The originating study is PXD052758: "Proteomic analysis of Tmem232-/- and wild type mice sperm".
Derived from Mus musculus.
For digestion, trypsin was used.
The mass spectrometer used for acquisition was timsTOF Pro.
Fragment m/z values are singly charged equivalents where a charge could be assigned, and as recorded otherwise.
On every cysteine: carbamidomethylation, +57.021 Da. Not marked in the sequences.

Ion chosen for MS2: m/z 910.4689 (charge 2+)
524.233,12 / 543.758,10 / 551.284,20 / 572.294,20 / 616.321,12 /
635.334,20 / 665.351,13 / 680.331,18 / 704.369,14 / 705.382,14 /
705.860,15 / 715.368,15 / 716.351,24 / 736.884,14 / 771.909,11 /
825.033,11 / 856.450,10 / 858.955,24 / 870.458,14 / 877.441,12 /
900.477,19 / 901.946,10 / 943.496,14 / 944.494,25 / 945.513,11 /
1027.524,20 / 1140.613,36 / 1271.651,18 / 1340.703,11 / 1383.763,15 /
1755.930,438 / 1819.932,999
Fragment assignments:
551.284,y5
680.331,y6
1027.524,b9
1140.613,b10
635.334,b11^2
1340.703,b12
716.351,y13-18^2
705.860,b13-17^2
901.946,precursor-17^2
1819.932,precursor
Potential peptides:
* TIRPMDIEAIEASVM[Oxidation]K - 0.90
Modifications: oxidation on M15
Calculated mass: 1818.9220 Da
Precursor mass error: +0.7 ppm
Share of listed intensity explained: 61%
From protein: Pyruvate dehydrogenase E1 component subunit beta, mitochondrial (Pdhb, Q9D051)